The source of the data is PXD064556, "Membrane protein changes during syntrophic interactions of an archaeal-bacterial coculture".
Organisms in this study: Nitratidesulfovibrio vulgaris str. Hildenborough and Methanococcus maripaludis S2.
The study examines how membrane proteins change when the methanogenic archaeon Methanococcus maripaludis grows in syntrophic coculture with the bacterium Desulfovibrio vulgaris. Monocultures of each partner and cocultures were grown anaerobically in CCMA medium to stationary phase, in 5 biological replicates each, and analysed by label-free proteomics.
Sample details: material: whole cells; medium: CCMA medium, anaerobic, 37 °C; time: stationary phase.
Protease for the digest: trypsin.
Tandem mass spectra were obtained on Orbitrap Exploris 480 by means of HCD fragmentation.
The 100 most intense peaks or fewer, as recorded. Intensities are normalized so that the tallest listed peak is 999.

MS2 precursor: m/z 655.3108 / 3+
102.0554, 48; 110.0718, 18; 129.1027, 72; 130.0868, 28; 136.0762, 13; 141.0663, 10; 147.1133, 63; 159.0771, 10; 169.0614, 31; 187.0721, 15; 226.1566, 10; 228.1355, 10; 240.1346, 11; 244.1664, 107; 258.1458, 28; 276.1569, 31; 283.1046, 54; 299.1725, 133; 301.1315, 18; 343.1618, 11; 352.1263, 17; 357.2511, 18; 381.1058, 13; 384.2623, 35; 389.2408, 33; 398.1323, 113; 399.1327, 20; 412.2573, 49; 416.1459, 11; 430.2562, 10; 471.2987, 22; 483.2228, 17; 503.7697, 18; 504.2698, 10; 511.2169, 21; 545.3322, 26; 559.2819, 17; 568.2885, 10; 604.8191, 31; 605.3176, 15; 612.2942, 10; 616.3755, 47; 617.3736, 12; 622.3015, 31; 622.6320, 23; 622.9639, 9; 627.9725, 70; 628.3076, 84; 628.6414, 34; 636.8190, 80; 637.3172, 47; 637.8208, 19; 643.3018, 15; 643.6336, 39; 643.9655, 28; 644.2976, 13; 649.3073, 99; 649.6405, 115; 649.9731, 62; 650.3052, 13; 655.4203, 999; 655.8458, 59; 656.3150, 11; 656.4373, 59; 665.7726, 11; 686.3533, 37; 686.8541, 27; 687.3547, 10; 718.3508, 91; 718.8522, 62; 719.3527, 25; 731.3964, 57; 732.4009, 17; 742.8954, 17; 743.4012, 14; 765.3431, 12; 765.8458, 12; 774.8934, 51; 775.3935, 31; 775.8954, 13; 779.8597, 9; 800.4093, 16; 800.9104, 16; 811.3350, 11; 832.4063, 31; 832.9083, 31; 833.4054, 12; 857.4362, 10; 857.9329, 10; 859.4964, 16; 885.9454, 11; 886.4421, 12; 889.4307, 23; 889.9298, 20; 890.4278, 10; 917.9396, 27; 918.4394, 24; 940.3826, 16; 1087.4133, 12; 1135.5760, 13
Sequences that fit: {"EGNDLYHEM[+15.9949]KDAGVLEK": "99%"}
Mods: oxidation on M9; Error: +5.7 ppm; Matched intensity: 51%; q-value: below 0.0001; Protein: ATP synthase subunit beta (atpD, Q72E04); Organism: Nitratidesulfovibrio vulgaris
Peak annotations: 147.11 [y1], 276.16 [y2], 389.24 [y3], 545.33 [y5], 616.38 [y6], 731.40 [y7], 859.50 [y8], 503.77 [y9(2+)], 1135.58 [y10], 568.29 [y10(2+)], 636.82 [y11(2+)], 718.35 [y12(2+)], 774.89 [y13(2+)], 832.41 [y14(2+)], 889.43 [y15(2+)], 917.94 [y16(2+)], 612.29 [y16(3+)], 187.07 [b2], 416.15 [b4], 129.10 [y1-H2O], 130.09 [y1-NH3], 258.15 [y2-H2O], 559.28 [y10-H2O(2+)], 604.82 [y11-CH4SO(2+)], 686.35 [y12-CH4SO(2+)], 742.90 [y13-CH4SO(2+)], 800.41 [y14-CH4SO(2+)], 885.95 [y16-CH4SO(2+)], 169.06 [b2-H2O], 283.10 [b3-H2O], 398.13 [b4-H2O], 511.22 [b5-H2O], 811.34 [b7-H2O], 940.38 [b8-H2O], 1087.41 [b9-H2O], 665.77 [b11-H2O(2+)], 102.06 [a1], 159.08 [a2], 649.31 [prec-H2O(3+)], 228.14 [int. AGV], 301.13 [int. YH], 343.16 [int. NDL], 110.07 [H immonium], 136.08 [Y immonium], 399.13 [b4-H2O+i], 504.27 [y9(2+)+i], 605.32 [y11-CH4SO(2+)+i], 617.37 [y6+i], 637.32 [y11(2+)+i], 637.82 [y11(2+)+2i], 649.64 [prec-H2O(3+)+i], 649.97 [prec-H2O(3+)+2i], 650.31 [prec-H2O(3+)+3i], 686.85 [y12-CH4SO(2+)+i], 687.35 [y12-CH4SO(2+)+2i], 718.85 [y12(2+)+i], 719.35 [y12(2+)+2i], 732.40 [y7+i], 743.40 [y13-CH4SO(2+)+i], 775.39 [y13(2+)+i], 775.90 [y13(2+)+2i], 800.91 [y14-CH4SO(2+)+i], 832.91 [y14(2+)+i], 833.41 [y14(2+)+2i], 886.44 [y16-CH4SO(2+)+i], 889.93 [y15(2+)+i], 890.43 [y15(2+)+2i], 918.44 [y16(2+)+i]